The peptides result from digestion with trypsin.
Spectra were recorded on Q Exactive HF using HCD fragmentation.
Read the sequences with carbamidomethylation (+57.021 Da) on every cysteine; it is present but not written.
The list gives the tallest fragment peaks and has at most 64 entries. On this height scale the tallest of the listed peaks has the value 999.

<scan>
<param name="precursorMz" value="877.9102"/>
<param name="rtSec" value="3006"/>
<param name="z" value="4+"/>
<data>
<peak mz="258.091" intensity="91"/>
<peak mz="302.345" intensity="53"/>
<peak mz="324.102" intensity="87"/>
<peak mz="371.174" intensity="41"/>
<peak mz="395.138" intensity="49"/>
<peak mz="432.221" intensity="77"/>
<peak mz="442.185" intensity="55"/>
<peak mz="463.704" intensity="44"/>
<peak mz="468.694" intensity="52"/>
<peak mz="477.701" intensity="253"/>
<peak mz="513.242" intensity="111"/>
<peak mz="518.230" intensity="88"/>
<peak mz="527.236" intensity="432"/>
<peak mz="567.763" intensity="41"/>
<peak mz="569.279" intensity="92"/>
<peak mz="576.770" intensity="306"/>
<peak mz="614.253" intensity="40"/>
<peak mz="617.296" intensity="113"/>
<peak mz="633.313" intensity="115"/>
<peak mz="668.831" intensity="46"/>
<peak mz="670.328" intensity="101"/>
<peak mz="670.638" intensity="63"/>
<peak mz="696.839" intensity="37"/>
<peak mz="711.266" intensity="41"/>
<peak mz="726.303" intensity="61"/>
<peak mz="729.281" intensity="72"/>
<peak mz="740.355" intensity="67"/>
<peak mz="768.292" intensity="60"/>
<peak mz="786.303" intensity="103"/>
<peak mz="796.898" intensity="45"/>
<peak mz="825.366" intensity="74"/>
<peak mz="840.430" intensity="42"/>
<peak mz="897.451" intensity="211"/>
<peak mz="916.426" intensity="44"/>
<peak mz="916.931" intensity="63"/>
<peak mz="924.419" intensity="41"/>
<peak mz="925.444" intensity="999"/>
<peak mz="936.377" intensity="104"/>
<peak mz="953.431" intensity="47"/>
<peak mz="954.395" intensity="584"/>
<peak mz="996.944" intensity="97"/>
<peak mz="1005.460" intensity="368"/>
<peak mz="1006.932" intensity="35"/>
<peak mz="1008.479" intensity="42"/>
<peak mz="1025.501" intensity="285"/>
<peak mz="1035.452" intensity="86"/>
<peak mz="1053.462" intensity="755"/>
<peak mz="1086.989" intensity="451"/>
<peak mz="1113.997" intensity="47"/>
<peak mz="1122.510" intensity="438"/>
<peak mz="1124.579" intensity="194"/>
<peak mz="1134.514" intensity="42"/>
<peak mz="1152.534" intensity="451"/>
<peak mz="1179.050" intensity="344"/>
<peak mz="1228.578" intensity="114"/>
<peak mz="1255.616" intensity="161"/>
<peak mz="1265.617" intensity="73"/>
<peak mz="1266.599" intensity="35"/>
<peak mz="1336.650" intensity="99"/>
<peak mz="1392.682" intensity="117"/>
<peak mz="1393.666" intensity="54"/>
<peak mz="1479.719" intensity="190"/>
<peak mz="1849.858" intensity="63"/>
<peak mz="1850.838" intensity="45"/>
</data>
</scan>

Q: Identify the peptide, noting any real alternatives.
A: EAEHFDGPAVVLAYCPCISHMVQGGLTHQER
Probability correct: 0.99

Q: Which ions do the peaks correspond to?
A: internal-CP 258.091 | internal-YC 324.102 | internal-PCI 371.174 | internal-AYC 395.138 | y3 432.221 | b8^2+ 442.185 | b9-H2O^2+ 468.694 | b9^2+ 477.701 | b10-H2O^2+ 518.230 | b10^2+ 527.236 | b11-H2O^2+ 567.763 | y4 569.279 | b11^2+ 576.770 | b5 614.253 | y16^3+ 617.296 | b12^2+ 633.313 | b13^2+ 668.831 | y5 670.328 | y17^3+ 670.638 | y12^2+ 696.839 | b6-H2O 711.266 | internal-PCISHM 726.303 | b6 729.281 | y13^2+ 740.355 | b7-H2O 768.292 | b7 786.303 | y14^2+ 796.898 | y7 840.430 | y8 897.451 | y16-H2O^2+ 916.426 | y16-NH3^2+ 916.931 | y16^2+ 925.444 | b9-H2O 936.377 | b9 954.395 | y17-NH3^2+ 996.944 | y17^2+ 1005.460 | y9-NH3 1008.479 | y9 1025.501 | b10-H2O 1035.452 | b10 1053.462 | y18^2+ 1086.989 | y19-NH3^2+ 1113.997 | y19^2+ 1122.510 | y10 1124.579 | b11-H2O 1134.514 | b11 1152.534 | y20^2+ 1179.050 | y21^2+ 1228.578 | y11 1255.616 | b12 1265.617 | b13 1336.650 | y12 1392.682 | y13 1479.719 | y16 1849.858

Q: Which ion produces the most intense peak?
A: m/z 925.444 is assigned as y16^2+, that is, the last 16 residues (PCISHMVQGGLTHQER), charge 2+.

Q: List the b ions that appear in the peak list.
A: b5, b6, b7, b8, b9, b10, b11, b12 and b13.